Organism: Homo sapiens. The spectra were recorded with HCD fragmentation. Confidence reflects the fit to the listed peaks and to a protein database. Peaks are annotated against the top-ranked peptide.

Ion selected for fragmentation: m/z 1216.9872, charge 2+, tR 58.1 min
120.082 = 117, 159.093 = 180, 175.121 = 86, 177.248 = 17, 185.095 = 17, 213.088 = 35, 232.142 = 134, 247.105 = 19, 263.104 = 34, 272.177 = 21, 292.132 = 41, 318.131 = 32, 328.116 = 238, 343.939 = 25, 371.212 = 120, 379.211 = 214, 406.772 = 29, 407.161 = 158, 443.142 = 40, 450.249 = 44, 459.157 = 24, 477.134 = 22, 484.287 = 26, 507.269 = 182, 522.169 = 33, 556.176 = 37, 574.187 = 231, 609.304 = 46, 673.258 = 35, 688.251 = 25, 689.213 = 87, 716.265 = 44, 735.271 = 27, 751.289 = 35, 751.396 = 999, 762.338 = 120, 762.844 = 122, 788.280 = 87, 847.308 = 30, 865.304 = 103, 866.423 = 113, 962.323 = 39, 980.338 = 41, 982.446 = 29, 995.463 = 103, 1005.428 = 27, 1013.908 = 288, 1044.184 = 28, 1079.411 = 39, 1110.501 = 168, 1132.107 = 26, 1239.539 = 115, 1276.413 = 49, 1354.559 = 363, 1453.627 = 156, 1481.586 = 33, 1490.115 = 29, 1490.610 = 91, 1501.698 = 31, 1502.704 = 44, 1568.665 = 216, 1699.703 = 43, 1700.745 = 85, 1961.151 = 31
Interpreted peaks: 120.082 -> imm(F); 175.121 -> y1; 185.095 -> internal DP-CO; 213.088 -> internal DP; 232.142 -> y2; 263.104 -> internal FD; 292.132 -> b3; 328.116 -> internal DPD; 379.211 -> y3; 407.161 -> b4; 443.142 -> internal DPDD; 450.249 -> y4; 459.157 -> internal PDDM; 477.134 -> internal DDMD; 507.269 -> y5; 574.187 -> internal PDDMD; 673.258 -> internal PDDMDV; 716.265 -> b7-H2O; 751.396 -> y7; 847.308 -> b8-H2O; 865.304 -> b8; 866.423 -> y8; 962.323 -> b9-H2O; 980.338 -> b9; 995.463 -> y9; 1013.908 -> y18++; 1079.411 -> b10; 1110.501 -> y10; 1239.539 -> y11; 1354.559 -> y12; 1453.627 -> y13; 1568.665 -> y14; 1699.703 -> y15
Suggested sequence: SGFDPDDMDVDEDEDPFGAFGR 99%
Chemical formula: C103H141N25O42S
Calculated monoisotopic mass: 2431.9387 Da
Backbone bonds with an ion: 16 of 21
From protein: DnaJ homolog subfamily B member 5 (DNAJB5, O75953)
Species: Homo sapiens